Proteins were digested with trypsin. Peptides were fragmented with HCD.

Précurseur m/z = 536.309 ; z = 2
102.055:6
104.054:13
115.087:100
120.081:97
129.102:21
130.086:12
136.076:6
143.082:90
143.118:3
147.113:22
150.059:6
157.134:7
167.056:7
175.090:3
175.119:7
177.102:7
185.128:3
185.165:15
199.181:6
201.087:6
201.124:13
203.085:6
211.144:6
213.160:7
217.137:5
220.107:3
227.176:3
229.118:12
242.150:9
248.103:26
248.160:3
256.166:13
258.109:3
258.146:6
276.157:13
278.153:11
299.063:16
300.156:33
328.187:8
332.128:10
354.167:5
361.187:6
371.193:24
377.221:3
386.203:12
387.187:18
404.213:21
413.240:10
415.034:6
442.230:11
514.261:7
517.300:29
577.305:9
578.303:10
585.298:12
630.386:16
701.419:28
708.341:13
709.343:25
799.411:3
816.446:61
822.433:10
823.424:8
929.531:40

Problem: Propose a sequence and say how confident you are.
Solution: [+43.0058]-VLDAIIQEK (high, 99%)

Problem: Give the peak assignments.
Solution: a1 115.087 | b1 143.082 | y7 816.446 | y8 929.531 | int(LDA) 300.156 | y4 517.300 | y6 701.419 | b3 371.193 | y1 147.113 | y1-18 129.102 | y3 404.213 | y3-17 387.187 | y5 630.386 | int(LD-28) 201.124 | b2 256.166 | y2 276.157 | y1-17 130.086 | int(LD) 229.118 | y3-18 386.203 | b4 442.230 | int(LDAI) 413.240 | int(IQ) 242.150 | int(AI-28) 157.134 | int(II-28) 199.181 | y2-18 258.146 | imm E 102.055 | int(AI) 185.128 | int(II) 227.176 | int(QE) 258.109